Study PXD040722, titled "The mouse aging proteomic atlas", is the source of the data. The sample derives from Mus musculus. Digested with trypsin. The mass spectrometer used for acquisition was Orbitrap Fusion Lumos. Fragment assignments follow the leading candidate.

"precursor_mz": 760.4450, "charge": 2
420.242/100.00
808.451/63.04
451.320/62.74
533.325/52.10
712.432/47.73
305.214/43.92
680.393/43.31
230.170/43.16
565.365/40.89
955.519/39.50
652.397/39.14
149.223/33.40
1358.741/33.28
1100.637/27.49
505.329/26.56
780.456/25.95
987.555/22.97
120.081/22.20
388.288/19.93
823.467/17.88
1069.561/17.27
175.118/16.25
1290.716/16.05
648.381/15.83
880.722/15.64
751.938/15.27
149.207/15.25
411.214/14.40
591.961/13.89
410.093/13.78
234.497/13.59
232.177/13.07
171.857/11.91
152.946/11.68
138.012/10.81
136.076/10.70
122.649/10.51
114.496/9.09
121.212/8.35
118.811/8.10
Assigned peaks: y1 +K[TMTpro] (451.32) | y2 +N (565.37) | y3 +F (712.43) | y5 +FQ (987.56) | y6 +L (1100.64) | b1 +[TMTpro]-D (420.24) | b2 +L (533.33) | b3 +F (680.39) | b4 +Q (808.45) | b5 +F (955.52) | b6 +N (1069.56) | y4-17 (823.47) | a2 (505.33) | a3 (652.40) | a4 (780.46) | immonium F (120.08) | intact tag (305.21)
First choice: [TMTpro]-DLFQFNK[TMTpro] (prob. 0.98)
Modifications: a TMTpro tag on the N-terminus and a TMTpro tag on K7 | Calculated monoisotopic mass: 1518.8692 Da | Protein match: LLGL scribble cell polarity complex component 2 (Llgl2, Q3TJ91)